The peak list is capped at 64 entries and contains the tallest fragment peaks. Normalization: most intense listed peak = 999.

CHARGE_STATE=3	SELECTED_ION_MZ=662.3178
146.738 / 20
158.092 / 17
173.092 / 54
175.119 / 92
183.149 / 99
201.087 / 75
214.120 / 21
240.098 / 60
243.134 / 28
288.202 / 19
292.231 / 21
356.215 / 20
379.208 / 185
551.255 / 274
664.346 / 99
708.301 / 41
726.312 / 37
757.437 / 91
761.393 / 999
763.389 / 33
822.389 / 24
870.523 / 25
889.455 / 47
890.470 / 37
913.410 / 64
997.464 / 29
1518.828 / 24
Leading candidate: AETGFGYIEQGAPLGN[+0.9840]GFR (90%)
Modified residues: deamidation on N16 | Monoisotopic mass: 1983.9327 Da | Precursor mass error: -0.5 ppm | Explained intensity: 78% | Residues whose order the peaks leave open: A1-E2, T3-Y7, I8-Q10, G11-A12, G15-N16, G17-F18
Labelled peaks:
175.119 → y1
379.208 → y3
551.255 → y5
664.346 → y6
761.393 → y7
889.455 → y9
201.087 → b2
726.312 → b7
158.092 → y1-NH3
708.301 → b7-H2O
173.092 → a2
243.134 → internal IE
890.470 → y9 M+1

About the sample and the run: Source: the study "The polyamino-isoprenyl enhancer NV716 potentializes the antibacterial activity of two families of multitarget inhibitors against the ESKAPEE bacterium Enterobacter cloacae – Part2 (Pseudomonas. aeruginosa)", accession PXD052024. Sample organism: Pseudomonas aeruginosa BWHPSA046. Experimental condition: strain: PAO1; material: total cell lysate; extract: streptavidin enrichment of desthiobiotin-clicked proteins. The digestion used trypsin. Measurements were performed with Q Exactive Plus as the instrument. Fragment peaks have been charge-reduced to 1+ wherever their charge could be determined.